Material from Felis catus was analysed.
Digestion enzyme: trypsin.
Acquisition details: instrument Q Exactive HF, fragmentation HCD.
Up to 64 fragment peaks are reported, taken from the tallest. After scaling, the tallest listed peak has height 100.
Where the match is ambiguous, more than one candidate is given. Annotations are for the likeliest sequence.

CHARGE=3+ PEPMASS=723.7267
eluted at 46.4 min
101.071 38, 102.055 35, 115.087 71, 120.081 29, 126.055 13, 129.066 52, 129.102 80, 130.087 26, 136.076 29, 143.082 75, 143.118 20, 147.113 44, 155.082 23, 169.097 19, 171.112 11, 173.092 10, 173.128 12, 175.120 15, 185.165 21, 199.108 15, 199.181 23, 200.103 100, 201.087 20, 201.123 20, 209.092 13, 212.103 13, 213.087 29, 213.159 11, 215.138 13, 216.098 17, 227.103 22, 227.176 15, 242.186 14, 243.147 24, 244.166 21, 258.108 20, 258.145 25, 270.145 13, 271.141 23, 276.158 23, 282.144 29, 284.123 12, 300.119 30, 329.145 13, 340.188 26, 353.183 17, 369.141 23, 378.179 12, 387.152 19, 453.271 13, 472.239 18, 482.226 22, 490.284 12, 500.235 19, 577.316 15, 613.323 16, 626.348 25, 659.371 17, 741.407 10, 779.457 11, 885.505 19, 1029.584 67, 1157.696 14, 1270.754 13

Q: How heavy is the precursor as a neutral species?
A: Taking the proton mass 1.00728 off the m/z and then multiplying by 3 gives 2168.158 Da.

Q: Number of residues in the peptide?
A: Number of residues: 21.

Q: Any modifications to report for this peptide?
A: No.

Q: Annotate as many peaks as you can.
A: 147.113 y_1; 276.158 y_2; 490.284 y_4; 577.316 y_5; 1029.584 y_9; 1157.696 y_10; 1270.754 y_11; 779.457 y_14 2+; 885.505 y_16 2+; 143.082 b_2; 200.103 b_3; 271.141 b_4; 129.102 y_1-H2O; 130.087 y_1-NH3; 258.145 y_2-H2O; 115.087 a_2; 243.147 a_4; 258.108 int GAE; 300.119 int PDS; 329.145 int AGAE; 340.188 int PEL; 387.152 int PDSS; 453.271 int PELL; 500.235 int PDSSI; 613.323 int PDSSIL; 102.055 imm. E

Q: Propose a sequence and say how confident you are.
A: AAGAEPDSSILKPELLSTIEK
Reliability: 0.99

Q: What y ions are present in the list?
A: y1, y2, y4, y5, y9, y10, y11, y14 and y16.